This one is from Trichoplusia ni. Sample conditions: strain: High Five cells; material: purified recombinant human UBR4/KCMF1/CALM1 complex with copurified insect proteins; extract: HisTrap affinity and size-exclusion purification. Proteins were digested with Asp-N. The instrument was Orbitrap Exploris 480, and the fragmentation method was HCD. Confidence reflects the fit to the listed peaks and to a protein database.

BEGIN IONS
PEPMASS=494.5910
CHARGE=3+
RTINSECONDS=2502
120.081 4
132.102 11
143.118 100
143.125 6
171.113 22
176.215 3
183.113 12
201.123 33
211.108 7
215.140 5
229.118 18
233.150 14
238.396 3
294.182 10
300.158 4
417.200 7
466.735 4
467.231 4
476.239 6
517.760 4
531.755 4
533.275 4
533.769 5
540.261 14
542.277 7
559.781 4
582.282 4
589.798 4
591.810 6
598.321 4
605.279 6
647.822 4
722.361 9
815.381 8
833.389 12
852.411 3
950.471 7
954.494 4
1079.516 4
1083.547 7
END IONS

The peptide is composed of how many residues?
Number of residues: 13.

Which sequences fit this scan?
AVEVENNKHVETL 99%

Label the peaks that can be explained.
{"132.102": "y1", "233.150": "y2", "598.321": "y5", "1083.547": "y9", "542.277": "y9^2", "591.810": "y10^2", "171.113": "b2", "300.158": "b3", "215.140": "y2-18", "533.275": "y9-18^2", "647.822": "y11-17^2", "143.118": "a2", "201.123": "internal-VE-28", "211.108": "internal-VE-18", "229.118": "internal-VE"}

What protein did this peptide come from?
Uncharacterized protein LOC113496765 (LOC113496765, A0A7E5VU75), residues 50 to 62; number of other genes with the same peptide: 1.

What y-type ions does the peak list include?
y1, y2, y5, y9 and y10.

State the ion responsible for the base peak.
m/z 143.118, ion a2, the first 2 residues (AV), charge 1+, minus CO.